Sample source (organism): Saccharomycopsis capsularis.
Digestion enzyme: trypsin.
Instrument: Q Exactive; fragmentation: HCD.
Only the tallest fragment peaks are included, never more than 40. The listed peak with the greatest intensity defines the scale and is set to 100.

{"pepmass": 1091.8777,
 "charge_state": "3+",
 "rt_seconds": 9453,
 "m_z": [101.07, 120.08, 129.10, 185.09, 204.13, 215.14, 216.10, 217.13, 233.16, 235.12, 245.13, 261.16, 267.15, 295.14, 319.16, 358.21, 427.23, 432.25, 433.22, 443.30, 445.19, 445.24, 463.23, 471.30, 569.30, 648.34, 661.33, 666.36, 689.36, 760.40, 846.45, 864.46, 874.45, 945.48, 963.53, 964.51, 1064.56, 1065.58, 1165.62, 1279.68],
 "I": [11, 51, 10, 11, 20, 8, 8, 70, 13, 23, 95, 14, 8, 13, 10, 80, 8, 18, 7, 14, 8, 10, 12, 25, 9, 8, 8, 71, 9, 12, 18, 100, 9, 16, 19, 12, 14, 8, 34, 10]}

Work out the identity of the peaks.
864.46 y8; 245.13 b2; 358.21 b3; 666.36 y6; 217.13 a2; 120.08 imm(F); 1165.62 y11; 471.30 b4; 235.12 int PH; 204.13 y2; 963.53 y9; 846.45 y8-H2O; 432.25 y4; 945.48 b9; 1064.56 y10; 443.30 a4; 261.16 int FL; 233.16 int FL-CO; 295.14 int FF; 760.40 b7; 463.23 int PHLD; 101.07 imm(Q); 129.10 y1-H2O; 319.16 y3; 569.30 y5; 874.45 b8; 689.36 b6; 267.15 int FF-CO; 661.33 int PTPHLD; 216.10 int TN; 215.14 int IT; 648.34 y6-H2O; 433.22 int PTPH

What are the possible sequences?
#1 PFLLSMANAGPDTNGSQFFITTVPTPHLDGK [0.99]

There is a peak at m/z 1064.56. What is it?
m/z 1064.56 represents y10, namely the last 10 residues (TVPTPHLDGK), charge 1+.

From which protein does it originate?
peptidylprolyl isomerase (DASC09_007660, A0AAV5QFD7, Saccharomycopsis crataegensis), residues 104 to 134.

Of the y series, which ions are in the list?
y2, y3, y4, y5, y6, y8, y9, y10 and y11.

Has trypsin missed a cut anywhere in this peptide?
It has none.